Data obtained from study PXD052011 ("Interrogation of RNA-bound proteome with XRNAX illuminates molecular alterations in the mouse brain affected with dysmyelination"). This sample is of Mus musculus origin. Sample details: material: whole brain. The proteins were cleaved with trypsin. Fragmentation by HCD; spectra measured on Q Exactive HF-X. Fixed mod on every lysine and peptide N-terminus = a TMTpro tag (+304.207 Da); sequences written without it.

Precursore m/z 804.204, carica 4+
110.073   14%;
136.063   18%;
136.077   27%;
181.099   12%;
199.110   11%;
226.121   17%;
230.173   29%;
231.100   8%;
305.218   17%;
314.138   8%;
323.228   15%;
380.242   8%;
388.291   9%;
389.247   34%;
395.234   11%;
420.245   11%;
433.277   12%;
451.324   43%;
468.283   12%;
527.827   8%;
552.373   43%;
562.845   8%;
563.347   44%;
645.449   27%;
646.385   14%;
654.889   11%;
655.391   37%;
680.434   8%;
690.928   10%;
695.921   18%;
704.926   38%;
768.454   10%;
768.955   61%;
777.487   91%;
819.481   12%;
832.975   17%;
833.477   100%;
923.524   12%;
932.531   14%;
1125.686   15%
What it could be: {"KETSAPSVQEPTLTETEPQTK": "confident, 99%"}
PTMs: only the fixed ones | Chemical formula: C121[13C]21H236N28[15N]6O48 | Calculated mass: 3212.7598 Da | Backbone bonds with an ion: 11 of 20 | Protein match: Microtubule-associated protein 2 (Map2, P20357) | Taxon: Mus musculus | Observed mass: 3212.787 Da | Residues whose order the peaks leave open: K1-S4, P6-S7, P11-T12, L13-E17
Peak identities:
y1: 451.324
y2: 552.373
y3: 680.434
y4: 777.487
y4(2+): 389.247
b4(2+): 527.827
b5: 1125.686
b5(2+): 563.347
b7(2+): 655.391
b8(2+): 704.926
b9(2+): 768.955
b10(2+): 833.477
b12(2+): 932.531
y4-H2O(2+): 380.242
b7-H2O(2+): 646.385
b8-H2O(2+): 695.921
b12-H2O(2+): 923.524
internal PT-H2O: 181.099
internal PT: 199.110
internal PQ: 226.121
internal ET: 231.100
cleaved tag: 305.218